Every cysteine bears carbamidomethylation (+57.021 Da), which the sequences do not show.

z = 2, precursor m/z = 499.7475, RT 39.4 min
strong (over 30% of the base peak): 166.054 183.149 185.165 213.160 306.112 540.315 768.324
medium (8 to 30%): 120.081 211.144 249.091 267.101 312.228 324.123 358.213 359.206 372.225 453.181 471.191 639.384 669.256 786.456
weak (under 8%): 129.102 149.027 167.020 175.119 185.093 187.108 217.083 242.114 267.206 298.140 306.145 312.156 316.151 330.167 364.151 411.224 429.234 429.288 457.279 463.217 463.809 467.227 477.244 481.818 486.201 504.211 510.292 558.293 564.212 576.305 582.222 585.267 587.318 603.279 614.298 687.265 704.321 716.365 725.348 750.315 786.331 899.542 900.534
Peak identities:
* 166.054 = y1
* 267.101 = y2
* 324.123 = y3
* 471.191 = y4
* 687.265 = y6
* 786.331 = y7
* 213.160 = b2
* 312.228 = b3
* 249.091 = y2-H2O
* 306.112 = y3-H2O
* 453.181 = y4-H2O
* 582.222 = y5-H2O
* 669.256 = y6-H2O
* 768.324 = y7-H2O
* 510.292 = b5-H2O
* 185.165 = a2
* 187.108 = int VS
* 217.083 = int SE
* 298.140 = int VSE-H2O
* 306.145 = int FGT
* 316.151 = int VSE
* 364.151 = int SEF
* 463.217 = int VSEF
* 120.081 = immonium F
Candidate sequences:
1. IVVSEFGTM(ox) | 0.99
Elemental formula: C44H71N9O15S | Theoretical neutral mass: 997.4790 Da | Precursor error: +1.4 ppm | Explained intensity: 62% | Bonds covered: 6 of 8 | Protein match: Beta,beta-carotene 15,15'-dioxygenase (BCO1, Q9HAY6) | Order not shown by the fragments: I1-V2, S4-E5
Likely also present: PLFVPAPGAK [z=2] - b2 211.144, b3 358.213, y4 372.225, b4 457.279, y6 540.315, y7 639.384, y8 786.456, y9 899.542

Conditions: The sample is from Homo sapiens. Fragmented using HCD.